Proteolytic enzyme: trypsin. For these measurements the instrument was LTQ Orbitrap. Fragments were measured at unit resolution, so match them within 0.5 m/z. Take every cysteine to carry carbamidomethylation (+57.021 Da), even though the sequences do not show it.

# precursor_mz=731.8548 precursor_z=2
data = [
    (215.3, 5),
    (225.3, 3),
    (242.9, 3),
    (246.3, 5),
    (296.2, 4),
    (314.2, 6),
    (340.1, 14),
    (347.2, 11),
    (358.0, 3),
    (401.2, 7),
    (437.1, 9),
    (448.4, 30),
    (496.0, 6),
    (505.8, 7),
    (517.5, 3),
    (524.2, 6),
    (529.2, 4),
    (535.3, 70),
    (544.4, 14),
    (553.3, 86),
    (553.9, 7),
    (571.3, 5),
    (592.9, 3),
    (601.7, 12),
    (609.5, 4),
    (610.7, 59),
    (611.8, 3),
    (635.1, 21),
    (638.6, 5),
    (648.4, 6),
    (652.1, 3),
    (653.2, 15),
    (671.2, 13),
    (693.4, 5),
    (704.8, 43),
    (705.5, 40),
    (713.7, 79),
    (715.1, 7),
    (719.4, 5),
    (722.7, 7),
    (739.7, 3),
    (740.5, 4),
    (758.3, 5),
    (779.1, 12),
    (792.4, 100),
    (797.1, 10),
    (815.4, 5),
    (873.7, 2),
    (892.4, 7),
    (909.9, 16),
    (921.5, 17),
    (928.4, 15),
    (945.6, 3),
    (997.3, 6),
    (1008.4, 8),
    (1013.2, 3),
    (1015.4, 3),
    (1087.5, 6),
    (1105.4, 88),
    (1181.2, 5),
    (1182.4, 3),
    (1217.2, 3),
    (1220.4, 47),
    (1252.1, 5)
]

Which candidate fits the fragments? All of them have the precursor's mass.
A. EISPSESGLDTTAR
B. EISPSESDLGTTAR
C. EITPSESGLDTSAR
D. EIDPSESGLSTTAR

D fits best.

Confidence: very strong
Labelled peaks: 215.3 -> a2; 225.3 -> b2-H2O; 246.3 -> y2; 340.1 -> b3-H2O; 347.2 -> y3; 358.0 -> b3; 437.1 -> b4-H2O; 448.4 -> y4; 524.2 -> b5-H2O; 535.3 -> y5; 544.4 -> y11-H2O^2; 553.3 -> y11^2; 601.7 -> y12-H2O^2; 610.7 -> y12^2; 648.4 -> y6; 653.2 -> b6-H2O; 671.2 -> b6; 705.5 -> y7; 758.3 -> b7; 792.4 -> y8; 815.4 -> b8; 921.5 -> y9; 928.4 -> b9; 997.3 -> b10-H2O; 1008.4 -> y10; 1015.4 -> b10; 1087.5 -> y11-H2O; 1105.4 -> y11; 1220.4 -> y12